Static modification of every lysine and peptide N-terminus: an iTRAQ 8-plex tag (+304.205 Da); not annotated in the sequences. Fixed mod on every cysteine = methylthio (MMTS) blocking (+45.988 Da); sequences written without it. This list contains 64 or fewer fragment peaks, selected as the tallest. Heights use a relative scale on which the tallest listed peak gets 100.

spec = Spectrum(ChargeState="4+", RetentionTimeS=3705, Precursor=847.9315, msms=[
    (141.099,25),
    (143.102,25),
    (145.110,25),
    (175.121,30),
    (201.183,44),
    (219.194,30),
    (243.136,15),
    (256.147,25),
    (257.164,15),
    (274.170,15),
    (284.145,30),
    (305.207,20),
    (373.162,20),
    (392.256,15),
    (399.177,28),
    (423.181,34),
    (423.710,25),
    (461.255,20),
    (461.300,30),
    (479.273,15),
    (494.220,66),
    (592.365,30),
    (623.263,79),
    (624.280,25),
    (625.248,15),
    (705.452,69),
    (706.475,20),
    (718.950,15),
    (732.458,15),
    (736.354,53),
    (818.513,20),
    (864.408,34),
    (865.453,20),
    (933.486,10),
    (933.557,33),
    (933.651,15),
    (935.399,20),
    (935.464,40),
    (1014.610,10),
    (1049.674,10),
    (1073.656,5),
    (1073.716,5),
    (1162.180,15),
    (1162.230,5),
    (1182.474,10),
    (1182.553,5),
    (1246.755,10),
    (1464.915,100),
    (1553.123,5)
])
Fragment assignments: 1464.915 b8; 623.263 y5; 705.452 b4; 494.220 y4; 736.354 y6; 423.181 y3; 864.408 y7; 933.557 b6; 175.121 y1; 592.365 b3; 423.710 y7-H2O²⁺; 818.513 b5; 243.136 int(LE); 257.164 y2-NH3; 479.273 b2; 1014.610 b7-H2O
Peptide matches:
- SSILLDVKPWDDETDMAQLEACVR: very strong
Modifications: only the fixed ones; Elemental formula: C132[13C]14H238N36[15N]2O47S3; Monoisotopic mass: 3387.6974 Da; Mass error: -0.2 ppm; Matched intensity: 51%; Cleavages seen: 12 of 23; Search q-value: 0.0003; Source protein: Elongation factor 1-delta (EEF1D, P29692); Position in protein: 196-219; Species: Homo sapiens; Residues the ladder does not order: S1-S2, V7-K8, P9-A17, C22-V23

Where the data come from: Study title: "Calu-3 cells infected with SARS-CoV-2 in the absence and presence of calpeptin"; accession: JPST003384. In terms of species, the sample is from Homo sapiens. Recorded for this sample: strain: Calu-3; material: cells. Proteolytic enzyme: trypsin. The instrument was TripleTOF 5600.